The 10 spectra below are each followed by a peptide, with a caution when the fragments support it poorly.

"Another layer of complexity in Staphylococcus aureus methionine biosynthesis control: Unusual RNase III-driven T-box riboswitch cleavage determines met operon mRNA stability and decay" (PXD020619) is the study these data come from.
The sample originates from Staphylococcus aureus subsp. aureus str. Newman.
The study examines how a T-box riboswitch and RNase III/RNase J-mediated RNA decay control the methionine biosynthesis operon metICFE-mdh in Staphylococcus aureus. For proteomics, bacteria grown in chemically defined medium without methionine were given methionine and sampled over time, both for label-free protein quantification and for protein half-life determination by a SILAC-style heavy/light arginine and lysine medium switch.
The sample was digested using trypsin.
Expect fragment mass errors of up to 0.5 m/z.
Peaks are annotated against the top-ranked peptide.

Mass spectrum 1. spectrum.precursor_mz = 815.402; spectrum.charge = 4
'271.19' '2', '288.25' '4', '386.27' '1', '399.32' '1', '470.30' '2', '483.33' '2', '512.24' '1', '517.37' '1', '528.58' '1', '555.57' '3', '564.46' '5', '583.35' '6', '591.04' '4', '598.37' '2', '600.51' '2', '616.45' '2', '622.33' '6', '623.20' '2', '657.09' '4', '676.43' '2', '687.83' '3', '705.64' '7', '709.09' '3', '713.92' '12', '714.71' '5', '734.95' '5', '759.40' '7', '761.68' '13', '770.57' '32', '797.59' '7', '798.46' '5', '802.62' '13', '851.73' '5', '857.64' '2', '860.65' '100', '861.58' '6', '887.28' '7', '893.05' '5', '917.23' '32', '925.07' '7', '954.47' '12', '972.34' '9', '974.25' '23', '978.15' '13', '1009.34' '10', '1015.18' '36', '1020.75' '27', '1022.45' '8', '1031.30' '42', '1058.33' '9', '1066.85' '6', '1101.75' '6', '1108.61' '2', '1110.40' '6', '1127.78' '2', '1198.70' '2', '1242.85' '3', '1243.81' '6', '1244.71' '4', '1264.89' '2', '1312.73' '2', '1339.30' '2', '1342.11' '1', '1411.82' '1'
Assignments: y12++ at 709.09 | y13++ +T at 759.40 | y15++ +SD at 860.65 | y16++ +L at 917.23 | y17++ +N at 974.25 | y18++ +N at 1031.30 | y18+++ at 687.83 | y19++ +A at 1066.85 | y24+++ at 893.05 | y26+++ +AI at 954.47 | y27+++ +A at 978.15 | b6 at 583.35 | b11++ at 564.46 | b14++ +ANN at 713.92 | b15++ +L at 770.57 | y19-NH3++ at 1058.33 | b15-H2O++ at 761.68 | y28+++ or b20-H2O++ at 1020.75
Suggested sequence: AQQAAIKEEASANNLSDTSQEAQEIQEAKR (90%)
Mods: none
Protein's organism: Staphylococcus aureus
Order taken from the database: A1-Q3, A5-I6, K7-S11, S16-D17, S19-R30

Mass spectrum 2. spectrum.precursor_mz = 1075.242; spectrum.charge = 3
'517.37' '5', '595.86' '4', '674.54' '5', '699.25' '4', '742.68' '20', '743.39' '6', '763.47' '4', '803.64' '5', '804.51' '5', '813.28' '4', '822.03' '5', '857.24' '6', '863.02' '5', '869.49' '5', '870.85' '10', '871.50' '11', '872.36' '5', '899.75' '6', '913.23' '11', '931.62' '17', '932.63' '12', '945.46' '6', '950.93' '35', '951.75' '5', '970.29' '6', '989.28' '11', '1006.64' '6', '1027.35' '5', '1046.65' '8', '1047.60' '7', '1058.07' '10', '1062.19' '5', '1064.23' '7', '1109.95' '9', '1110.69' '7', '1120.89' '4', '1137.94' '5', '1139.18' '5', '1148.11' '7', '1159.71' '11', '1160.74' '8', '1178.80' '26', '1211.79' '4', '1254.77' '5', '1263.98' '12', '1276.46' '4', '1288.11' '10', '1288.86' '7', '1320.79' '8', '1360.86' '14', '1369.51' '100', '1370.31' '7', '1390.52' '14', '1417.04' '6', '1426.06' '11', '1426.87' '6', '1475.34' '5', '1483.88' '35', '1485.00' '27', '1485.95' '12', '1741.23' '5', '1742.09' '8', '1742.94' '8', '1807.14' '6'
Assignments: y6 at 674.54 | y7 +E at 803.64 | y8 +K at 931.62 | y9 +D at 1046.65 | y10 +L at 1159.71 | y13 +PVK at 1483.88 | y13++ at 742.68 | y16++ +TNV at 899.75 | y20++ at 1109.95 | y25+++ at 913.23 | y26+++ +L at 950.93 | y27+++ +D at 989.28 | b8 at 869.49 | b9 +H at 1006.64 | b16++ at 870.85 | y8 isotope at 932.63 | y9 isotope at 1047.60 | y10 isotope at 1160.74 | y13 isotope at 1485.00
Suggested sequence: KMDLPNGIHSLGYTNVPVKLDKEVEGTIR (90%)
Mods: none
Protein's organism: Staphylococcus aureus
Order taken from the database: K1-M2, P5-I8, S10-Y13, T14-V16, P17-K19, V24-R29

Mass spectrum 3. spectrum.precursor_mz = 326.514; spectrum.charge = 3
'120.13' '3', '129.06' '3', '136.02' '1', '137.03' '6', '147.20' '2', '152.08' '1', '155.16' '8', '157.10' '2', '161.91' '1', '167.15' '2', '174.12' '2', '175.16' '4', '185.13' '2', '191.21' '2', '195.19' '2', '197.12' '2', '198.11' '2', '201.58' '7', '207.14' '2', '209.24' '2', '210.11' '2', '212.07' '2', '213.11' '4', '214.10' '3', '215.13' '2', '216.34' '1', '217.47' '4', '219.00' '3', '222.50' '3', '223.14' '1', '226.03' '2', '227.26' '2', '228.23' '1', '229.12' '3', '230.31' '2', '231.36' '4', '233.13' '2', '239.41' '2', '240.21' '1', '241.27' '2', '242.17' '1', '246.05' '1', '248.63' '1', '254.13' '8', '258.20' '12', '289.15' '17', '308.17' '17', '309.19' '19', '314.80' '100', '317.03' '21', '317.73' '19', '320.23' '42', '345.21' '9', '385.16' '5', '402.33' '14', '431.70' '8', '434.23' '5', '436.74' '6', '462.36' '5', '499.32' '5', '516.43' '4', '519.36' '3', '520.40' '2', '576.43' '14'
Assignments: y1 +R at 175.16 | y2 +N at 289.15 | y3 +I at 402.33 | y4 +N at 516.43 | y5++ +T at 309.19 | b4 at 462.36 | b5 +N at 576.43 | b6++ +I at 345.21 | immonium F at 120.13
Suggested sequence: RGFTNINR (99%)
Mods: none
Protein's organism: Staphylococcus aureus
Order taken from the database: R1-F3

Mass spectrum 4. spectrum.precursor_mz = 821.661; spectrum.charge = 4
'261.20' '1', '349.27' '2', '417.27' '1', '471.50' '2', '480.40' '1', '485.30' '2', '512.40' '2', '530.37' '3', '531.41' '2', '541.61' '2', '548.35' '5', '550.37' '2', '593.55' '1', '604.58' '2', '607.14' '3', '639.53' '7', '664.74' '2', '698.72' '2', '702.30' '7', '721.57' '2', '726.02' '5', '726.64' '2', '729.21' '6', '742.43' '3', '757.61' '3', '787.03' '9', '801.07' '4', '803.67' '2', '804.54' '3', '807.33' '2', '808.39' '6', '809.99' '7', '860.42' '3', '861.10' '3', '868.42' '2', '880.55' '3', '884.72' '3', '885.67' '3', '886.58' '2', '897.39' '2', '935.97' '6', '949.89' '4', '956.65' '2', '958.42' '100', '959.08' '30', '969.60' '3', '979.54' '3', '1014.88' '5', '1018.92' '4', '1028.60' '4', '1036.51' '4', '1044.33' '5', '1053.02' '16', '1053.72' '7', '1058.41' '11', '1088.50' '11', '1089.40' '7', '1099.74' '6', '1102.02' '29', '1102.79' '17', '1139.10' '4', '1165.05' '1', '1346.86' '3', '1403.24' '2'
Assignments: y3 +TTK at 349.27 | y6 +QLM at 721.57 | y18++ at 1036.51 | b11 at 1099.74 | b11++ at 550.37 | b15++ at 757.61 | a10 at 958.42
Suggested sequence: ATNALKESNGLIDSVTDDEILEAYQLMTTK (90%)
Mods: none
Protein's organism: Staphylococcus aureus
Order taken from the database: A1-L11, D13-V15, T16-Y24, Q25-M27, T28-K30

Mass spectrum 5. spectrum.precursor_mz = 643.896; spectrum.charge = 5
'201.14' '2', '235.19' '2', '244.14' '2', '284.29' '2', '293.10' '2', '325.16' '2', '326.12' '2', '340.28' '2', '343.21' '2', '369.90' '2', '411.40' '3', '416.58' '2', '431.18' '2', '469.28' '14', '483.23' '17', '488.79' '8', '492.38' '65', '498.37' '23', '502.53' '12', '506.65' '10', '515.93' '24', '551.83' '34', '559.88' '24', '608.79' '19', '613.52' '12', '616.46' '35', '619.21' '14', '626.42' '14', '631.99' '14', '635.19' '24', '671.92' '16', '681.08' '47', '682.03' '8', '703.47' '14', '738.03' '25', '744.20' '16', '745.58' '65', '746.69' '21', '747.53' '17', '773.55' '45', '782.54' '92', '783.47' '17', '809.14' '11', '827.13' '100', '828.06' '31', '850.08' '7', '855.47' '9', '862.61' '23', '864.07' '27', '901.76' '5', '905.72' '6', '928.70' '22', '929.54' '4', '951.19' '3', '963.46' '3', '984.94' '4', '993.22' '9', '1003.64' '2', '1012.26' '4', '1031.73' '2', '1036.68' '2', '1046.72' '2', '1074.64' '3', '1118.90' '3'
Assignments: y9++ at 502.53 | y10++ +D at 559.88 | y11++ +I at 616.46 | y12++ +E at 681.08 | y13++ +E at 745.58 | y14++ +Y at 827.13 | y14+++ at 551.83 | y15++ +A at 862.61 | b2 +DK at 244.14 | b12++ at 703.47 | b14++ +SA at 782.54 | b15++ +Y at 864.07 | b16++ +E at 928.70 | b17++ +E at 993.22 | b14-H2O++ at 773.55
Suggested sequence: DKSSHQEVHENNSAYEEIDITHFAEASK (90%)
Mods: none
Protein's organism: Staphylococcus aureus
Order taken from the database: D1-K2, S3-N12, I20-K28

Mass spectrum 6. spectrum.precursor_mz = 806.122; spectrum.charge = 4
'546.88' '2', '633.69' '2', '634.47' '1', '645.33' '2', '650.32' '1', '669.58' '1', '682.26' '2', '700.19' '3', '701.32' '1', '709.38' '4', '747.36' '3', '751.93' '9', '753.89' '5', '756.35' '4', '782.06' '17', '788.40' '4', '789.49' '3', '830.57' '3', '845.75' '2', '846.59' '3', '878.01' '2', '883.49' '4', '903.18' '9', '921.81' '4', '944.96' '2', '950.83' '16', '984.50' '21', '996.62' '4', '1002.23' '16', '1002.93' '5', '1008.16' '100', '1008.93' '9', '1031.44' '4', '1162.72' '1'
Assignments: y13++ at 782.06 | y15++ +NQ at 903.18 | y24+++ at 950.83 | y25+++ +T at 984.50 | b13++ at 709.38 | b15++ +NQ at 830.57 | b18++ +PEE at 1008.16 | y26-H2O+++ or y26-NH3+++ at 1002.23
Suggested sequence: TVATSDNKDTQQQNQPEEDERQGLNGYR (90%)
Mods: none
Protein's organism: Staphylococcus aureus
Order taken from the database: T1-A3, S5-Q13, N14-Q15, P16-E18, D19-R28

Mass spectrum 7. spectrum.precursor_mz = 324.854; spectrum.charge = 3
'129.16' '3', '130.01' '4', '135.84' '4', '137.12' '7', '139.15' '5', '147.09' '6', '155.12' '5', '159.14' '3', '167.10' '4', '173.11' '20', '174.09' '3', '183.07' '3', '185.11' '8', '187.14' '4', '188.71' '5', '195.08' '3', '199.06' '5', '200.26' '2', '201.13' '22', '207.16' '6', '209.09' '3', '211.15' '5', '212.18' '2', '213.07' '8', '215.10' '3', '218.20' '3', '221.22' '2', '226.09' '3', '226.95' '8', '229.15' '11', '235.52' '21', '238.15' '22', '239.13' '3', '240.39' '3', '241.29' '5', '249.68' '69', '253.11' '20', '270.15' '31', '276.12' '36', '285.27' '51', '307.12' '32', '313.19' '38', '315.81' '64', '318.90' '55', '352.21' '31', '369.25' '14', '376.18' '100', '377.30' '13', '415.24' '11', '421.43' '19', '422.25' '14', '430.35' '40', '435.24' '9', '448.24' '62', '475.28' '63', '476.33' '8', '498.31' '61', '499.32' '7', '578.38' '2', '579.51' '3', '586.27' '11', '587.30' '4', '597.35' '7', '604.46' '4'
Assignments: y1 +K at 147.09 | y3 +ND at 376.18 | y4 +V at 475.28 | y4++ at 238.15 | y6++ +VE at 352.21 | y7++ +R at 430.35 | b2 +LR at 270.15 | b3 +V at 369.25 | b4 +E at 498.31 | b4++ at 249.68 | b5 +V at 597.35 | y4-H2O++ at 229.15 | y5-H2O at 586.27 | y7-H2O++ at 421.43 | b2-NH3 at 253.11 | precursor-H2O+++ at 318.90 | y3 isotope at 377.30 | y4 isotope at 476.33 | b4 isotope at 499.32
Suggested sequence: LRVEVNDK (99%)
Mods: none
Protein's organism: Staphylococcus aureus
Order taken from the database: N6-D7

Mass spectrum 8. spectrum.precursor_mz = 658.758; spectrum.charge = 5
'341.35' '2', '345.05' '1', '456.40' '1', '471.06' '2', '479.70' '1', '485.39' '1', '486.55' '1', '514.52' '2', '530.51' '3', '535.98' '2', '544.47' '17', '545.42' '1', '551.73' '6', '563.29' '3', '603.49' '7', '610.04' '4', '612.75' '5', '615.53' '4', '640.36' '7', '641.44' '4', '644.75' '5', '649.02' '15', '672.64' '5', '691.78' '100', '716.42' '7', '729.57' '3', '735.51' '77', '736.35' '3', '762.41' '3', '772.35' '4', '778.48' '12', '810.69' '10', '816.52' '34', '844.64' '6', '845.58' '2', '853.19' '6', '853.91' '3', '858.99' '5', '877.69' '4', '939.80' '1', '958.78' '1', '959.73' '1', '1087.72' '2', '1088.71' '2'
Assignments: y18+++ at 649.02 | y20+++ +GA at 691.78 | y22+++ +EM at 778.48 | y23+++ +N at 816.52 | b3 +KVI at 341.35 | b4 +D at 456.40 | b5 +F at 603.49 | b6 +L at 716.42 | b7 +Q at 844.64 | b9 +NE at 1087.72 | b9++ at 544.47 | b10++ +M at 610.04 | y21+++ or b19+++ at 735.51 | b7 isotope at 845.58 | b9 isotope at 1088.71
Suggested sequence: KVIDFLQNEMGATNIRFPETSGIGIKPVSK (90%)
Mods: none
Protein's organism: Staphylococcus aureus
Order taken from the database: K1-I3, G11-A12, T13-K30

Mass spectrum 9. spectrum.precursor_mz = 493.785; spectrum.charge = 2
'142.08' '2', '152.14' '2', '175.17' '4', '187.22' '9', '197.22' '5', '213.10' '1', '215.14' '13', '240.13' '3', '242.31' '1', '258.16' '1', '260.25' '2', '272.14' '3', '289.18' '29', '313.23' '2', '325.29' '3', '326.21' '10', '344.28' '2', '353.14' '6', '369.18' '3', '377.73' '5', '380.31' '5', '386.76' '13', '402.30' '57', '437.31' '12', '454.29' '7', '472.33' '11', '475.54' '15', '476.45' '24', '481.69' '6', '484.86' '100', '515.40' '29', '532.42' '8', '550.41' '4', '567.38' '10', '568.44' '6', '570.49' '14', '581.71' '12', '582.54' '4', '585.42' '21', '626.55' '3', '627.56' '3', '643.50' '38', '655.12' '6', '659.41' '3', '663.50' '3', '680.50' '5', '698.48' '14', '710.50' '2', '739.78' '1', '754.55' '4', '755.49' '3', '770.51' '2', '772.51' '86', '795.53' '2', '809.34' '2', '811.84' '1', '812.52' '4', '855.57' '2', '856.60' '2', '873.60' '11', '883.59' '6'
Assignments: y1 +R at 175.17 | y2 +N at 289.18 | y3 +L at 402.30 | y4 +I at 515.40 | y5 +Q at 643.50 | y6 +E at 772.51 | y6++ at 386.76 | y7 +T at 873.60 | y7++ at 437.31 | b2 +LT at 215.14 | b3 +E at 344.28 | b4 +Q at 472.33 | b5 +I at 585.42 | b6 +L at 698.48 | b7 +N at 812.52 | y2-NH3 at 272.14 | y6-H2O at 754.55 | y7-H2O at 855.57 | b2-H2O at 197.22 | b3-H2O at 326.21 | b4-H2O at 454.29 | b5-H2O at 567.38 | b6-H2O at 680.50 | b7-NH3 at 795.53 | a2 at 187.22 | precursor-H2O++ at 484.86
Suggested sequence: LTEQILNR (50%) or ITEQILNR (50%)
Leucine and isoleucine cannot be told apart here.

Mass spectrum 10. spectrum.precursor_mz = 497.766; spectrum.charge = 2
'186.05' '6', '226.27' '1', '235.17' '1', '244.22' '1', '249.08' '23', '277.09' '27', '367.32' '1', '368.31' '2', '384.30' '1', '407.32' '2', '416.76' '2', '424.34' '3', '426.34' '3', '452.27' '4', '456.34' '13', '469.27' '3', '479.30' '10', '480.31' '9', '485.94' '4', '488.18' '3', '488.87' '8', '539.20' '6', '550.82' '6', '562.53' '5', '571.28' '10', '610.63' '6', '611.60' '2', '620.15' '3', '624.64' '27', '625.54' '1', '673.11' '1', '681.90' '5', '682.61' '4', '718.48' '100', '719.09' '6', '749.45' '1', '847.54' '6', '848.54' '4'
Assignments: y4 at 456.34 | y5 +D at 571.28 | y6 +F at 718.48 | y7 +E at 847.54 | b2 +FE at 277.09 | b4 +FD at 539.20 | b6 +PL at 749.45 | a2 at 249.08 | precursor-H2O++ at 488.87
Suggested sequence: FEFDPLVK (99%)
Mods: none
Protein's organism: Staphylococcus aureus
Order taken from the database: P5-L6, V7-K8